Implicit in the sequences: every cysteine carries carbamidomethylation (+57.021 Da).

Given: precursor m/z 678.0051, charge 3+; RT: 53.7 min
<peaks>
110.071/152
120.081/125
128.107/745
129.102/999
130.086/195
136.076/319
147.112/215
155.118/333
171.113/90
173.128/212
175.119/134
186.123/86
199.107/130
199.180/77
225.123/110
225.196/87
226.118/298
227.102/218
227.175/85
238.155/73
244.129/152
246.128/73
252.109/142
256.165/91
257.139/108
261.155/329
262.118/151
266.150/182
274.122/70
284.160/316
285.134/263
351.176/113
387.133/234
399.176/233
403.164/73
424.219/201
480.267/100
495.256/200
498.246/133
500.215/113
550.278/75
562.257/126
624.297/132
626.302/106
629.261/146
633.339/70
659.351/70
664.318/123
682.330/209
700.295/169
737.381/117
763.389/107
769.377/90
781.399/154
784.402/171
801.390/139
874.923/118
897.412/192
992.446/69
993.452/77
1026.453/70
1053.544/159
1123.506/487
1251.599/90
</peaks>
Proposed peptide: (ac)-LQFHNVKPECLEAYNK 99%
Modifications: acetylation on the N-terminus; Chemical formula: C91H138N24O27S; Intensity explained: 78%; Protein match: Protein NipSnap homolog 2 (NIPSNAP2, O75323); Protein's organism: Homo sapiens
Peak assignments: {"y1+ +K": 147.112, "y2+ +N": 261.155, "y3+ +Y": 424.219, "y4+ +A": 495.256, "y5+ +E": 624.297, "y6+ +L": 737.381, "y7+ +C": 897.412, "y8+ +E": 1026.453, "y9+ +P": 1123.506, "y9++": 562.257, "y10+ +K": 1251.599, "y10++": 626.302, "y13++ +HNV": 801.390, "y14++ +F": 874.923, "b2+ +(ac)-LQ": 284.160, "b5+ +FHN": 682.330, "b6+ +V": 781.399, "b12++": 769.377, "y1-H2O+": 129.102, "y1-NH3+": 130.086, "y2-NH3+": 244.129, "b2-H2O+": 266.150, "b4-H2O+": 550.278, "b5-H2O+": 664.318, "b6-H2O+": 763.389, "a1+": 128.107, "a2+": 256.165, "int(PE-CO)": 199.107, "int(PE)": 227.102, "int(CL-CO)": 246.128, "int(HN)": 252.109, "int(FH-CO)": 257.139, "int(CL)": 274.122, "int(FH)": 285.134, "int(HNV)": 351.176, "int(PEC)": 387.133, "int(FHN)": 399.176, "int(ECL)": 403.164, "int(FHNV)": 498.246, "int(PECL)": 500.215, "int(PECLE)": 629.261, "int(PECLEA)": 700.295, "Imm-H": 110.071, "Imm-F": 120.081, "Imm-Y": 136.076}

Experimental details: The sample was prepared from Homo sapiens. Protease for the digest: trypsin. MS2 fragmentation method: HCD.